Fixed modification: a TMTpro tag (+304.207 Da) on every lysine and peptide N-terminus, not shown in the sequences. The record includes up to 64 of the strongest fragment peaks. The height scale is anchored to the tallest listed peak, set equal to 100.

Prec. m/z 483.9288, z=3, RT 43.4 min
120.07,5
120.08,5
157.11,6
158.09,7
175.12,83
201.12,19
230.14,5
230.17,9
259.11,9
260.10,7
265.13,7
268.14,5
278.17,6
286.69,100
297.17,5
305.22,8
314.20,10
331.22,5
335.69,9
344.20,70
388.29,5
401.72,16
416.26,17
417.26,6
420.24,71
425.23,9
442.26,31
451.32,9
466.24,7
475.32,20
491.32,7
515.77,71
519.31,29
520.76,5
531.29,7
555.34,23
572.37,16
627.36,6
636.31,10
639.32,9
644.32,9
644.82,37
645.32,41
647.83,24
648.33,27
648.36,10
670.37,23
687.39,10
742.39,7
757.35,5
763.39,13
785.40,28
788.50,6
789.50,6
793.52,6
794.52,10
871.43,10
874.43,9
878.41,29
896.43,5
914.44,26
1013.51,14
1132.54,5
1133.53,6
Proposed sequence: DVEDDLQRR
Confidence in the match: confident, 99%
Formula: C53[13C]7H101N17[15N]2O22
Calculated monoisotopic mass: 1448.7544 Da
Intensity explained: 66%
Bond coverage: 8 of 8
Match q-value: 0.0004
From protein: N-alpha-acetyltransferase 35, NatC auxiliary subunit (Naa35, Q6PHQ8)
Protein's organism: Mus musculus
Neutral mass: 1448.765 Da
Residues the ladder does not order: none
Fragment annotation:
120.07,5 (none)
120.08,5 (none)
157.11,6 (y1-H2O)
158.09,7 (y1-NH3)
175.12,83 (y1)
201.12,19 (none)
230.14,5 (y3²⁺)
230.17,9 (none)
259.11,9 (none)
260.10,7 (none)
265.13,7 (none)
268.14,5 (none)
278.17,6 (y4-NH3²⁺)
286.69,100 (y4²⁺)
297.17,5 (none)
305.22,8 (intact tag)
314.20,10 (y2-NH3)
331.22,5 (y2)
335.69,9 (y5-NH3²⁺)
344.20,70 (y5²⁺)
388.29,5 (none)
401.72,16 (y6²⁺)
416.26,17 (none)
417.26,6 (none)
420.24,71 (b1)
425.23,9 (none)
442.26,31 (y3-NH3)
451.32,9 (none)
466.24,7 (y7²⁺)
475.32,20 (none)
491.32,7 (a2)
515.77,71 (y8²⁺)
519.31,29 (b2)
520.76,5 (none)
531.29,7 (none)
555.34,23 (y4-NH3)
572.37,16 (y4)
627.36,6 (none)
636.31,10 (none)
639.32,9 (none)
644.32,9 (none)
644.82,37 (none)
645.32,41 (none)
647.83,24 (none)
648.33,27 (none)
648.36,10 (b3)
670.37,23 (y5-NH3)
687.39,10 (y5)
742.39,7 (none)
757.35,5 (none)
763.39,13 (b4)
785.40,28 (y6-NH3)
788.50,6 (none)
789.50,6 (none)
793.52,6 (none)
794.52,10 (none)
871.43,10 (none)
874.43,9 (none)
878.41,29 (b5)
896.43,5 (none)
914.44,26 (y7-NH3)
1013.51,14 (y8-NH3)
1132.54,5 (none)
1133.53,6 (none)

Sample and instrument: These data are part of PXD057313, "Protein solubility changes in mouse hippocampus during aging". Sample: Mus musculus. The study examines how protein solubility changes in the mouse hippocampus during aging, profiling soluble and insoluble protein fractions. Samples from different ages and fractions were labelled with 18-plex TMT, pooled, and fractionated by basic pH reverse phase chromatography, so each run holds all conditions. The sample: run type: fraction series; material: hippocampus; fraction: 7. Proteolysis was carried out with trypsin. The mass spectrometer used was Orbitrap Exploris 480, with HCD as the fragmentation method.